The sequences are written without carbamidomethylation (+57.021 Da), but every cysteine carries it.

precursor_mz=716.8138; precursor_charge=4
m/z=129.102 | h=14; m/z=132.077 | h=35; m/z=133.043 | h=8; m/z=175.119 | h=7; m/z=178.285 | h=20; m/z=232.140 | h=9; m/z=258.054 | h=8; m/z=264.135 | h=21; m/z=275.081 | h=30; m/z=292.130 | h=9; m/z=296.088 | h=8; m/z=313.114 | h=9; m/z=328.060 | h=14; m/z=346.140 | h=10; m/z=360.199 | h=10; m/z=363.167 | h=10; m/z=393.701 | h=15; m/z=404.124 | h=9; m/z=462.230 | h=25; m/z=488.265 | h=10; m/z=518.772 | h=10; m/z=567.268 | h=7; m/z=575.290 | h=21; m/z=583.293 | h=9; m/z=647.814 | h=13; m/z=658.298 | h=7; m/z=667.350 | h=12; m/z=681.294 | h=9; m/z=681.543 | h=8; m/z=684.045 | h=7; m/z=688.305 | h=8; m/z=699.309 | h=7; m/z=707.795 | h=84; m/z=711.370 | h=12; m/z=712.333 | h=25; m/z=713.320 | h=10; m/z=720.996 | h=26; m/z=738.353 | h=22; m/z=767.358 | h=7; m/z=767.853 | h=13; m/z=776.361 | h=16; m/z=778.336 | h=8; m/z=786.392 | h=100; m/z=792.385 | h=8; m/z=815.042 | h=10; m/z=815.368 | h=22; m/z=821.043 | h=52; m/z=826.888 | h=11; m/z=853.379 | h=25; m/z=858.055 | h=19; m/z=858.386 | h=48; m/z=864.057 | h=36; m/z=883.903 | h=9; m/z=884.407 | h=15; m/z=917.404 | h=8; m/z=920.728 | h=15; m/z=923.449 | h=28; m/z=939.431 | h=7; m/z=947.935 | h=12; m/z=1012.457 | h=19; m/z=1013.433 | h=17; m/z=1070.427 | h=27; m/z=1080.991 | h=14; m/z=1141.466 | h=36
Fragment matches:
786.392  y6
393.701  y6 2+
923.449  y7
462.230  y7 2+
518.772  y8 2+
583.293  y9 2+
647.814  y10 2+
712.333  y11 2+
776.361  y12 2+
826.888  y13 2+
883.903  y14 2+
947.935  y15 2+
1012.457  y16 2+
1080.991  y17 2+
720.996  y17 3+
821.043  y20 3+
864.057  y21 3+
917.404  y22 3+
688.305  y22 4+
275.081  b2
404.124  b3
129.102  y1-H2O
767.358  y12-H2O 2+
767.853  y12-NH3 2+
939.431  y15-NH3 2+
258.054  b2-NH3
133.043  immonium C(cam)
884.407  y14 2+ 13C
Matches:
#1 NCESNVHEQNTQEEEIHPCERPK [99%]
Chemical formula: C114H178N38O45S2
Precursor mass error: +0.4 ppm
Backbone bonds with an ion: 15 of 22
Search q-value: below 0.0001
Source protein: A-kinase anchor protein 3 (Akap3, O88987)
Neutral mass: 2863.226 Da
Stretches of unproven order: S4-V6, P18-K23

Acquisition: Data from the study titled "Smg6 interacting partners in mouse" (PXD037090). Sample origin: Mus musculus. Recorded for this sample: material: chromatoid body from testis; genotype: control (Smg6 floxed, Ngn3-Cre negative); extract: DDX4 immunoprecipitation (chromatoid body isolation). Protein digestion was performed with trypsin. Peptides were fragmented with HCD and the spectra were recorded on LTQ Orbitrap Elite.